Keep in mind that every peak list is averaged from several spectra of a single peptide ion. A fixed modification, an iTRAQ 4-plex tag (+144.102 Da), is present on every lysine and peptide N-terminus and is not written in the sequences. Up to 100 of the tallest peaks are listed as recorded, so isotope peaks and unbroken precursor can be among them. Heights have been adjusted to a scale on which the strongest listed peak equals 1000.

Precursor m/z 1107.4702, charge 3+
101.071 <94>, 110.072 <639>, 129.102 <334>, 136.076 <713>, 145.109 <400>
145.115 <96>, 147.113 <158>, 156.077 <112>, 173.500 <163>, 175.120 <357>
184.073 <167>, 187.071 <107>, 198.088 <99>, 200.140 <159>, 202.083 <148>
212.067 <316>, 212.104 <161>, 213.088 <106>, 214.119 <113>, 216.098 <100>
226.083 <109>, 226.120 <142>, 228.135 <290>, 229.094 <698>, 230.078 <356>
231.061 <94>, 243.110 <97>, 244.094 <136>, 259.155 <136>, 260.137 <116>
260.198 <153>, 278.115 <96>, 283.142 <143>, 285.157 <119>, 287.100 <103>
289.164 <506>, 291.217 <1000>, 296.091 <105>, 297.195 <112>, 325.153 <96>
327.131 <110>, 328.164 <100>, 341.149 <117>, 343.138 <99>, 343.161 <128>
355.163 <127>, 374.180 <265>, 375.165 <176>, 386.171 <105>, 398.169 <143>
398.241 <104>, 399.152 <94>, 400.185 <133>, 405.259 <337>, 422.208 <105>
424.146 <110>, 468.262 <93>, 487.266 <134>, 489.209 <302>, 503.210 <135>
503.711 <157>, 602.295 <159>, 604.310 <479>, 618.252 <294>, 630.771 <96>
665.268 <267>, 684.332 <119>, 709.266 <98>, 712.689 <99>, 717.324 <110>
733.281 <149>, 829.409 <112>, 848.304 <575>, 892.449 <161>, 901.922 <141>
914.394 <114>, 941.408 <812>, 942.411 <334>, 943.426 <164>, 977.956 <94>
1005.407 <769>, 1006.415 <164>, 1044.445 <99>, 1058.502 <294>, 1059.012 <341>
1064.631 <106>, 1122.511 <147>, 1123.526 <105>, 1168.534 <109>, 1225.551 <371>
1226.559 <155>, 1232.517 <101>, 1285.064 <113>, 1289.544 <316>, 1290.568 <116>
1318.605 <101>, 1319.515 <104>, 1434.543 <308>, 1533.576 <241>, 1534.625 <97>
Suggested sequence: NDEDDDGSNNVDVVGDNIGNLPNENM[+15.9949]DNR
Confidence in the match: 0.99
Theoretical neutral mass: 3319.3889 Da
Backbone bonds with an ion: 13 of 28
Stretches of unproven order: E3-D4, G7-V11, V13-I18, N20-L21, P22-E24, N25-D27
Ion assignments:
y8-CH4SO 941.408
y8 1005.407
b6 848.304
y2 289.164
intact tag 145.109
y11-CH4SO 1225.551
y1 175.120
y8-CH4SO M+1 942.411
y11 1289.544
b12 1434.543
b4 618.252
y5 665.268
b2 374.180
y8-CH4SO M+2 943.426
y8 M+1 1006.415
y11-CH4SO M+1 1226.559
b5 733.281
b1 259.155
GDNI internal 400.185
DNI internal 343.161
NIG internal 285.157
PNE internal 341.149
y11 M+1 1290.568
y10-CH4SO 1168.534
y3-H2O 386.171
b11 1319.515
IGNL internal 398.241
GDN internal 287.100
y10 1232.517
NNV internal 328.164

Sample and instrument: The specimen is from Plasmodium falciparum. Acquired with HCD fragmentation.